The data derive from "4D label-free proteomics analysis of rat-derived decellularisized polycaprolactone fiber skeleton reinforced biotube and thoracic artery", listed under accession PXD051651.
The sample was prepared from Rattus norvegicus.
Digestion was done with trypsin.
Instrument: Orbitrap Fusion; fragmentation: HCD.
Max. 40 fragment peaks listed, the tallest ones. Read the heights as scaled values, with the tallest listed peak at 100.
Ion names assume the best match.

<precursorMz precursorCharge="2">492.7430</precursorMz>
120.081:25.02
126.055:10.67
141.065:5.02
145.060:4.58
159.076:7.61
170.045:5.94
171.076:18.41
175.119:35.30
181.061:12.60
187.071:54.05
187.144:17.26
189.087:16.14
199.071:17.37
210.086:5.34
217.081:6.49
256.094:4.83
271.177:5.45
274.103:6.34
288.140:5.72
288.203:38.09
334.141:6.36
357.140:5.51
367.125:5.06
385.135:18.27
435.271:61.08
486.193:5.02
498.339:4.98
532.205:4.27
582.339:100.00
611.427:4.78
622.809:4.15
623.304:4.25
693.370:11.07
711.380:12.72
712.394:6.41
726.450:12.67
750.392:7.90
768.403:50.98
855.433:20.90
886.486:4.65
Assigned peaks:
120.081  imm F
145.060  int(SG)
159.076  int(GE-CO)
175.119  y1
187.071  int(GE)
189.087  a2
199.071  b2-H2O
217.081  b2
256.094  b3-H2O
271.177  y2-NH3
274.103  b3
288.203  y2
334.141  int(GEF)
385.135  b4-H2O
435.271  y3
532.205  b5-H2O
582.339  y4
693.370  y5-H2O
711.380  y5
750.392  y6-H2O
768.403  y6
855.433  y7
Candidate: ESGEFFLR
ID confidence: 99%
Calculated monoisotopic mass: 983.4712 Da | Precursor error: +0.2 ppm | Explained intensity: 79% | Bonds covered: 7 of 7 | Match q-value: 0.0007 | Precursor neutral mass: 983.471 Da | Stretches of unproven order: none